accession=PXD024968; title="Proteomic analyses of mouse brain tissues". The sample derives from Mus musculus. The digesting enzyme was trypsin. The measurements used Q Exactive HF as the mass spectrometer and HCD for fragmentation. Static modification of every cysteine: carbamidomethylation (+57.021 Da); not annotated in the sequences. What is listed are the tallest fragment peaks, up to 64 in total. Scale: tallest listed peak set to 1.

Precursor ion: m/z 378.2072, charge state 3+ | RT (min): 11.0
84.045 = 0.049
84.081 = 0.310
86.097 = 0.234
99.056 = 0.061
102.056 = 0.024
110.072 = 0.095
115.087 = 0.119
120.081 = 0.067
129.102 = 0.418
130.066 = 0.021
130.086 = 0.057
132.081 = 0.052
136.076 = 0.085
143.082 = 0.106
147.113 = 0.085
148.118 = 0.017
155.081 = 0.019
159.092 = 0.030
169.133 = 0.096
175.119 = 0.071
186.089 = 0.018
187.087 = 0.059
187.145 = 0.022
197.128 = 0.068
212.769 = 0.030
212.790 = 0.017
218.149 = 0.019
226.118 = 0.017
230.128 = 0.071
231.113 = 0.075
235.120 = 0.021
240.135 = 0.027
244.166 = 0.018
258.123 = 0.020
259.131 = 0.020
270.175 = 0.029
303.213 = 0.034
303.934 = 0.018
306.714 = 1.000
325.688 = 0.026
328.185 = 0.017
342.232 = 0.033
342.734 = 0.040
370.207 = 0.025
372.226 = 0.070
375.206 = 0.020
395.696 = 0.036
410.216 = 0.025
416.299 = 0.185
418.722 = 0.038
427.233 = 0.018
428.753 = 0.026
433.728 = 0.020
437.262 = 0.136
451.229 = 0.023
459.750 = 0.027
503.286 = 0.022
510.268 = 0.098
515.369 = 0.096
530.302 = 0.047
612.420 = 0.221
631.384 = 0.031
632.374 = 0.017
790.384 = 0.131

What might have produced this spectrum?
ITKGEDRWK
Certainty: very strong, 98%

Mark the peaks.
Imm-E-H2O: 84.045
Imm-K-NH3: 84.081
Imm-L/I: 86.097
Imm-E: 102.056
y1-H2O: 129.102
y1-NH3: 130.086
y1: 147.113
y1 M+1: 148.118
Imm-W: 159.092
a2: 187.145
b2-H2O: 197.128
y6^2: 395.696
y7-NH3^2: 451.229
y8^2: 510.268
y6: 790.384